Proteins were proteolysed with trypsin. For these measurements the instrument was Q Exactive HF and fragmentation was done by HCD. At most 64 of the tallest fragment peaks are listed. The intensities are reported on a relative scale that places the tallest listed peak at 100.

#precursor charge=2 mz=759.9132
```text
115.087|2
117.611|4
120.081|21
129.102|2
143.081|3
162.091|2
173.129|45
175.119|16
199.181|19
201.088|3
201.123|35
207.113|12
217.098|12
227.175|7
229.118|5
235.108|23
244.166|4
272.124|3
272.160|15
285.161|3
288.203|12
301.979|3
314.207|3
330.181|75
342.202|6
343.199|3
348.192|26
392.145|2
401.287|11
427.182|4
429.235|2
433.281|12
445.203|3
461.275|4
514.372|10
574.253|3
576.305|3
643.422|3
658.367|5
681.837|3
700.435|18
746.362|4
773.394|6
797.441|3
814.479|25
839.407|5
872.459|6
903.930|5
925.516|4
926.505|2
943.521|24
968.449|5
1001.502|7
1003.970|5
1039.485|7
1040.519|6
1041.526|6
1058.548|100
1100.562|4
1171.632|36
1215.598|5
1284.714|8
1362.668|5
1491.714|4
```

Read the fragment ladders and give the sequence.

The 2+ precursor at m/z 759.9132 corresponds to a neutral mass of 1517.812 Da.

The y-ion series, read from the C-terminus, with a start of 19.018 (water plus a proton):
y1 175.119: +156.101 = R
y2 288.203: +113.084 = L/I
y3 401.287: +113.084 = L/I
y4 514.372: +113.085 = L/I
y? 700.435: +186.063 = a mass that would fit W, or A + D, or E + G
y? 814.479: +114.044 = N
y? 943.521: +129.042 = E
y? 1058.548: +115.027 = D
y? 1171.632: +113.084 = L/I
y? 1284.714: +113.082 = L/I
Mass difference, last y ion to MH+: 234.11 = a mass that would fit A + Y, or F + S, or H + P

b-ion ladder, read starting at the N-terminus, from a single proton (1.007):
b2 235.108: +234.101 = a mass that would fit A + Y, or F + S, or H + P
b3 348.192: +113.084 = L/I
b4 461.275: +113.083 = L/I
b5 576.305: +115.030 = D

Sequence with mass gaps: [234.101 Da]LLDEN[186.063 Da]LLLR. Any L could be I.

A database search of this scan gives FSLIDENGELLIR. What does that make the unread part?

FS weighs 234.100, for the gap of 234.101.
GE weighs 186.064, for the gap of 186.063.
Calculated mass 1517.809 Da; observed 1517.812 Da.

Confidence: near certain
Annotated peaks: 1058.548 y9, 330.181 b3-H2O, 1171.632 y10, 348.192 b3, 814.479 y7, 943.521 y8, 235.108 b2, 120.081 immonium F, 199.181 internal LI-CO, 700.435 y6, 175.119 y1, 288.203 y2, 217.098 b2-H2O, 207.113 a2, 433.281 a4, 401.287 y3, 514.372 y4, 1284.714 y11, 227.175 internal LI, 342.202 internal LID, 1041.526 y9-NH3, 229.118 internal ID, 461.275 b4, 925.516 y8-H2O, 314.207 internal SLI, 576.305 b5, 429.235 internal SLID
Another precursor seems to contribute: SLAAEESVEFDVEVDNSGRPK, charge 3, m/z 760.03; its peaks: 201.123 b2, 244.166 y2, 272.160 b3, 343.199 b4, 658.367 y6, 773.394 y7, 872.459 y8, 1001.502 y9, 1215.598 y11, 1362.668 y12, 1491.714 y13